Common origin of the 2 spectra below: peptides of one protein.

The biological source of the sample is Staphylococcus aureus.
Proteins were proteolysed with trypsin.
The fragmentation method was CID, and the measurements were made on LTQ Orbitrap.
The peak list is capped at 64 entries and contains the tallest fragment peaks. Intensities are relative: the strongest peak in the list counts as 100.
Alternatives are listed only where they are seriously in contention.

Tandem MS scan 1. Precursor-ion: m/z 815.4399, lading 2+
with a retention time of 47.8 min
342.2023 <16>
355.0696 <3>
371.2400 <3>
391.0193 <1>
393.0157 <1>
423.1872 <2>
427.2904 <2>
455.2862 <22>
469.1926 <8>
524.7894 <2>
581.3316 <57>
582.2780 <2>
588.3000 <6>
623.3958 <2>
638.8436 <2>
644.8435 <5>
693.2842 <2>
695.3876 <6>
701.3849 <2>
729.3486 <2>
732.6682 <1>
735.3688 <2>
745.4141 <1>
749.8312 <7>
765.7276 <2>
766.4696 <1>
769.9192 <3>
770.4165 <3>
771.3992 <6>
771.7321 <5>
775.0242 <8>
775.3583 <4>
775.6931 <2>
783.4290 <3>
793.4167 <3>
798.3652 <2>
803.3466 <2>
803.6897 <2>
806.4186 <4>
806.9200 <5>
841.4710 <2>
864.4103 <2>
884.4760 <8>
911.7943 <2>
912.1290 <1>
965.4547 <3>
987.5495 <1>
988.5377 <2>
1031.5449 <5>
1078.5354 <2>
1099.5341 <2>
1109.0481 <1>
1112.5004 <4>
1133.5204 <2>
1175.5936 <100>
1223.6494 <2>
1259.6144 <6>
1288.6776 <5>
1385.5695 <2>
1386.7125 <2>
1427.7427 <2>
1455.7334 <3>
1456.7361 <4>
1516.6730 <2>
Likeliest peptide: DLLIPITEVDNYPK
Certainty: 0.99
Lower-ranked matches: none
Ion assignments: 342.2023 [b3], 427.2904 [a4], 455.2862 [b4], 588.3000 [y10(2+)], 644.8435 [y11(2+)], 701.3849 [y12(2+)], 735.3688 [y6], 766.4696 [b7], 806.9200 [parent-17(2+)], 864.4103 [y7], 965.4547 [y8], 1078.5354 [y9], 1175.5936 [y10], 1223.6494 [b11], 1288.6776 [y11], 1386.7125 [b12]

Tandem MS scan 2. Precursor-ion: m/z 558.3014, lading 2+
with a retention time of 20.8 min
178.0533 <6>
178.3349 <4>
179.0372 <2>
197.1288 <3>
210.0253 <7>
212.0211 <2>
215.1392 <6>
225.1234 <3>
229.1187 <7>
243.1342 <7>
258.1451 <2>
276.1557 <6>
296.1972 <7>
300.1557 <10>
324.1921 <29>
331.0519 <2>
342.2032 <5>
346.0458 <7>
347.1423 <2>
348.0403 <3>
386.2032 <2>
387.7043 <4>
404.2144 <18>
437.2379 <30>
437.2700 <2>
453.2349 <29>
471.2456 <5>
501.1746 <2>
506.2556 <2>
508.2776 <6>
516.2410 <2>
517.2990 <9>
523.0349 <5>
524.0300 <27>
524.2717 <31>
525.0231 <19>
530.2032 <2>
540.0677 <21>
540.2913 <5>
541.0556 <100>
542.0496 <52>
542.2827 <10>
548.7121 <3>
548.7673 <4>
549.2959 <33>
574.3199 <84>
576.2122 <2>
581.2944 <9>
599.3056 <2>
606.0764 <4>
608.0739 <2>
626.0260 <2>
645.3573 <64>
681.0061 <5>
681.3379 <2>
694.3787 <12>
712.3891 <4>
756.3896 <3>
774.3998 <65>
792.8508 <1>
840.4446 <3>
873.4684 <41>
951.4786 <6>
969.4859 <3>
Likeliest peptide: EIVEAGLQEK
Certainty: 0.99
Lower-ranked matches: none
Ion assignments: 215.1392 [a2], 225.1234 [b2-18], 229.1187 [int. VE], 243.1342 [b2], 258.1451 [y2-18], 276.1557 [y2], 300.1557 [int. VEA], 324.1921 [b3-18], 342.2032 [b3], 386.2032 [y3-18], 387.7043 [y7(2+)], 404.2144 [y3], 437.2379 [y8(2+)], 453.2349 [b4-18], 471.2456 [b4], 517.2990 [y4], 524.2717 [b5-18], 542.2827 [b5], 549.2959 [parent-18(2+)], 574.3199 [y5], 581.2944 [b6-18], 599.3056 [b6], 645.3573 [y6], 694.3787 [b7-18], 712.3891 [b7], 756.3896 [y7-18], 774.3998 [y7], 840.4446 [b8], 873.4684 [y8], 951.4786 [b9-18], 969.4859 [b9]

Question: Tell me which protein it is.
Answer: Ribonuclease J 2 (rnj2, Q99UJ7).

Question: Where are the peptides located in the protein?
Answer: DLLIPITEVDNYPK (280-293), EIVEAGLQEK (512-521).

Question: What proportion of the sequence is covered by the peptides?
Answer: 24 of 557 residues; coverage 4%.